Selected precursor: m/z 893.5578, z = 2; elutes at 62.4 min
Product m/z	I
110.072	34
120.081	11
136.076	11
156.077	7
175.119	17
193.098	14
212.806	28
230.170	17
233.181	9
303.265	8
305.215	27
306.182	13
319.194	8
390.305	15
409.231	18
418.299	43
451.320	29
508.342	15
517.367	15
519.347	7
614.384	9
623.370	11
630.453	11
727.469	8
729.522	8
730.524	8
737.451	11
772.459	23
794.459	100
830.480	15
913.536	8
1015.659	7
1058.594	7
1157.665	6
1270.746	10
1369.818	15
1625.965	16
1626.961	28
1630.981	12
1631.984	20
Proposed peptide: [TMTpro]-LVLVLGDLHIPHR
Assignment confidence: 99%
Other candidates: none found
PTMs: a TMTpro tag on the N-terminus; Elemental formula: C77[13C]7H141N21[15N]2O19; Precursor error: +3.4 ppm; Source protein: Vacuolar protein sorting-associated protein 29 (VPS29, Q9UBQ0); Position in protein: 2-14; Organism: Homo sapiens
Explained peaks: 418.299 -> b1+; 110.072 -> immonium H; 305.215 -> cleaved tag; 772.459 -> y6+; 409.231 -> y3+; 175.119 -> y1+; 517.367 -> b2+; 390.305 -> a1+; 630.453 -> b3+; 729.522 -> b4+

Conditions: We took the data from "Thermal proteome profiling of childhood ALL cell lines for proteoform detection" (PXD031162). The sample derives from Homo sapiens. Sample details: material: cells; health: childhood B cell precursor acute lymphoblastic leukemia; extract: soluble protein after heat treatment; fraction: 55. Digestion enzyme: trypsin. Mass spectrometer Q Exactive HF, fragmentation HCD.